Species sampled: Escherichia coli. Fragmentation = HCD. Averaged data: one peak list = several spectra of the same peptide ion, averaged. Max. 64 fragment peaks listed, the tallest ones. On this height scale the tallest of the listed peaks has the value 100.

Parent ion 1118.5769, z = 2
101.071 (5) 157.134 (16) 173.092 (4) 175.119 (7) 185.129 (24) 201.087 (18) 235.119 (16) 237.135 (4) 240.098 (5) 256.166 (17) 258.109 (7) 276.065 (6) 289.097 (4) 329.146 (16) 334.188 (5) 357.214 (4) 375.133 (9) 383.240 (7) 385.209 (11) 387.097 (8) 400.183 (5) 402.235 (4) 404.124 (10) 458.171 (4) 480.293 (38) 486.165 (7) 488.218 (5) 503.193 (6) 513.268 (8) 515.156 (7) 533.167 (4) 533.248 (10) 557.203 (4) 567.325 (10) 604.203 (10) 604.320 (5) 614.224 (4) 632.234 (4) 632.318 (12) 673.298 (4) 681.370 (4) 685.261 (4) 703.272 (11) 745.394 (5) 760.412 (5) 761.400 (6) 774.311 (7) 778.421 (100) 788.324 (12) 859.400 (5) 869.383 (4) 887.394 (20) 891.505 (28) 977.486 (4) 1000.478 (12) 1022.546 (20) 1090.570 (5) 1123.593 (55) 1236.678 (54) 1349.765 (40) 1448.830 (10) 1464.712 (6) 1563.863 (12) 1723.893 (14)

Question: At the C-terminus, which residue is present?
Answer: Lysine (K)

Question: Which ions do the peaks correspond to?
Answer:
- Q immonium, 101.071
- a2, 157.134
- int AE-CO, 173.092
- b2, 185.129
- int AE, 201.087
- int PH, 235.119
- int HV, 237.135
- int EQ-H2O, 240.098
- b3, 256.166
- int EQ, 258.109
- int C[Carbamidomethyl]D, 276.065
- int QC[Carbamidomethyl], 289.097
- int AEQ, 329.146
- int PHV, 334.188
- a4, 357.214
- int C[Carbamidomethyl]DV, 375.133
- y3, 383.240
- b4, 385.209
- int QC[Carbamidomethyl]D, 404.124
- y4, 480.293
- int C[Carbamidomethyl]DVI, 488.218
- int QC[Carbamidomethyl]DV, 503.193
- b5, 513.268
- int EQC[Carbamidomethyl]D, 533.167
- int PNSPH, 533.248
- y5, 567.325
- int PNSPHV, 632.318
- b6, 673.298
- y6, 681.370
- y7-H2O, 760.412
- y7-NH3, 761.400
- y7, 778.421
- b7, 788.324
- a8, 859.400
- b8-H2O, 869.383
- b8, 887.394
- y8, 891.505
- b9, 1000.478
- y9, 1022.546
- y10, 1123.593
- y11, 1236.678
- y12, 1349.765
- y13, 1448.830
- y14, 1563.863
- y15, 1723.893

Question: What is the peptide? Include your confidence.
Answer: AIAEQC[Carbamidomethyl]DVIITMLPNSPHVK, 99%

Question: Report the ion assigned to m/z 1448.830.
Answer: That peak, m/z 1448.830, is y13: the last 13 residues (VIITMLPNSPHVK), charge 1+.

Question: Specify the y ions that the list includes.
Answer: y3, y4, y5, y6, y7, y8, y9, y10, y11, y12, y13, y14 and y15.

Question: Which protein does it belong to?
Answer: 2-hydroxy-3-oxopropionate reductase (garR, P0ABQ2), residues 52 to 71.

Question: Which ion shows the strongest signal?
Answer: m/z 778.421 is assigned as y7, that is, the last 7 residues (PNSPHVK), charge 1+.